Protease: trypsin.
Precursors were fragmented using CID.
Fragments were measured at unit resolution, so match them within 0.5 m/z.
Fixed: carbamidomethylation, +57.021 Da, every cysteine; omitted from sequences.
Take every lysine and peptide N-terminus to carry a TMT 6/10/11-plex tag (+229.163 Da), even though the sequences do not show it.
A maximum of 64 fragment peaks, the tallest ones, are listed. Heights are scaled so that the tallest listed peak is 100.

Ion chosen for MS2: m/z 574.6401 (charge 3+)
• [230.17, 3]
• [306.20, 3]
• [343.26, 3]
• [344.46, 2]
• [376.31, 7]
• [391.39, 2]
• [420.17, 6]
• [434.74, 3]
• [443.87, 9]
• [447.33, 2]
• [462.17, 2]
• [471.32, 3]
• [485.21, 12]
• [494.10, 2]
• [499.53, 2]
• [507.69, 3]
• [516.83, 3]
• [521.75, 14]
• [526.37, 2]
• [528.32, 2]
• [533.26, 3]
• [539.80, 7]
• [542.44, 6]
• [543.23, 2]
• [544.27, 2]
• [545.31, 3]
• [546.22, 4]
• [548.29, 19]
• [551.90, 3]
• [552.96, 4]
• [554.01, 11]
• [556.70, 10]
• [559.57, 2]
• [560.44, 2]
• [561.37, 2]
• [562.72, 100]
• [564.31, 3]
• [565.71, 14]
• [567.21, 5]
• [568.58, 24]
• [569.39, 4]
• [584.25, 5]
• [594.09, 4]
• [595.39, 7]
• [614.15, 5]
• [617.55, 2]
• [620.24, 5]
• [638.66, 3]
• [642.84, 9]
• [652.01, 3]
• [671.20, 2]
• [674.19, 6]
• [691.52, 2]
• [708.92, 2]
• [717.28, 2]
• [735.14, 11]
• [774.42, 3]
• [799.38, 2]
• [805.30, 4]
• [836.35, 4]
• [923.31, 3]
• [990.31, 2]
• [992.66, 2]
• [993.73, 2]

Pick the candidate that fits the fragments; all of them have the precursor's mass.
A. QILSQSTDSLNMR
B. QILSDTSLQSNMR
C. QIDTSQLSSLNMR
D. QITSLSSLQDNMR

Choice A, QILSQSTDSLNMR. Matched b and y ions: 14 for A, 8 for B, 7 for C and 3 for D.

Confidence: 99%
Peak annotations: y(2)+ at 306.20; y(3)+ at 420.17; b(6)++ at 443.87; y(8)++ at 462.17; b(2)+ at 471.32; b(7)-H2O++ at 485.21; y(9)++ at 526.37; y(4)+ at 533.26; precursor-H2O+++ at 568.58; b(3)+ at 584.25; y(5)+ at 620.24; b(10)-H2O++ at 642.84; y(6)+ at 735.14; b(12)++ at 774.42; b(5)+ at 799.38; y(7)+ at 836.35; y(8)+ at 923.31